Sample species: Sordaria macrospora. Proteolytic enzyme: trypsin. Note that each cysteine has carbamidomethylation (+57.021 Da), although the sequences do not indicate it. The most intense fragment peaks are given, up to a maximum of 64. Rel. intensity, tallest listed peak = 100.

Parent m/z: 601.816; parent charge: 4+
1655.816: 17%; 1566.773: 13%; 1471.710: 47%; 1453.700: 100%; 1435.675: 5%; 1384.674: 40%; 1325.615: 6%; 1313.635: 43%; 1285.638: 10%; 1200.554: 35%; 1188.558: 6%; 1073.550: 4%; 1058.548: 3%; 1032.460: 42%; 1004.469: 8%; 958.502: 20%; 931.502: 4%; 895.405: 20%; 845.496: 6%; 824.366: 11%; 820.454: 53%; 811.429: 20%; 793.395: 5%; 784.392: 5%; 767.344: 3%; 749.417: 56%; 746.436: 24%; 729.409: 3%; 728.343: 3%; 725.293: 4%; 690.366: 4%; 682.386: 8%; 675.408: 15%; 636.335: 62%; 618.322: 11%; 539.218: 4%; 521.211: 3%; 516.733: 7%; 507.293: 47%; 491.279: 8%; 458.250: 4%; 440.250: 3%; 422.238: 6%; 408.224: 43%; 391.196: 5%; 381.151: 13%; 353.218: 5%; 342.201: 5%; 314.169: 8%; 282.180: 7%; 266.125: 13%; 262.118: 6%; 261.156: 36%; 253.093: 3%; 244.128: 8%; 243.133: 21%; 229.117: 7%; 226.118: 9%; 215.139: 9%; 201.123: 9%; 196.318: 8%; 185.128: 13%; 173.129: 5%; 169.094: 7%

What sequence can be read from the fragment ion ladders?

Precursor record: m/z 601.816 | charge 4+ | neutral mass 2403.235 Da.

y fragments, read from the C-terminus, starting with one water and one proton (19.018):
y2 261.156: +242.138 = a gap, perhaps E + L/I, or K + N
y3 408.224: +147.068 = F
y4 507.293: +99.069 = V
y5 636.335: +129.042 = E
y6 749.417: +113.082 = L/I
y7 820.454: +71.037 = A
From the last y ion to the intact peptide (MH+): 1583.79 = residues not identified by this step

b series, N-terminal residue first, counted from a proton (1.007):
b ion 266.125: +265.118 = a gap, perhaps H + Q
b ion 381.151: +115.026 = D
b ion 539.218: +158.067 = a gap, perhaps A + S, or G + T
b ion 725.293: +186.075 = W
b ion 824.366: +99.073 = V
b ion 895.405: +71.039 = A
b ion 1032.460: +137.055 = H
b ion 1200.554: +168.094 = a gap, perhaps A + P
b ion 1313.635: +113.081 = L/I
b ion 1384.674: +71.039 = A
b ion 1471.710: +87.036 = S
b ion 1655.816: +184.106 = a gap, perhaps A + L/I

b 1471.710 plus y 820.454 differs from the neutral mass plus two protons by 113.09 = L/I

Putting the steps together: [265.118]D[158.067]WVAH[168.094]LASLALEVF[242.138]. This is not a full sequence. I and L are not distinguished.

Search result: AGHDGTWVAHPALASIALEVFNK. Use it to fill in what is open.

- AGH: calculated 265.117, observed 265.118
- GT: calculated 158.069, observed 158.067
- PA: calculated 168.090, observed 168.094
- NK: calculated 242.138, observed 242.138
Whole peptide: calculated 2403.234 Da, measured 2403.235.

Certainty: very high, 99%
Marked peaks:
y2: 261.156
y3: 408.224
y4: 507.293
y5: 636.335
y6: 749.417
y7: 820.454
b3: 266.125
b4: 381.151
b6: 539.218
b7: 725.293
b8: 824.366
b9: 895.405
b10: 1032.460
b10++: 516.733
b12: 1200.554
b13: 1313.635
b14: 1384.674
b15: 1471.710
b17: 1655.816
y2-NH3: 244.128
y3-NH3: 391.196
y5-H2O: 618.322
b6-H2O: 521.211
b15-H2O: 1453.700
b16-H2O: 1566.773
a10: 1004.469
a13: 1285.638
internal SI-CO: 173.129
internal AL: 185.128
internal SI: 201.123
internal LE-CO: 215.139
internal EV: 229.117
internal LE: 243.133
internal HD: 253.093
internal FN: 262.118
internal PAL: 282.180
internal ALE: 314.169
internal LEV: 342.201
internal PALA: 353.218
internal PALAS: 440.250
Probably mixed in: TRIPVDEFVAAISLGSK, 3+, precursor 601.67. Ions: y5 491.279, b6 682.386, y8 746.436, b7 811.429, b8 958.502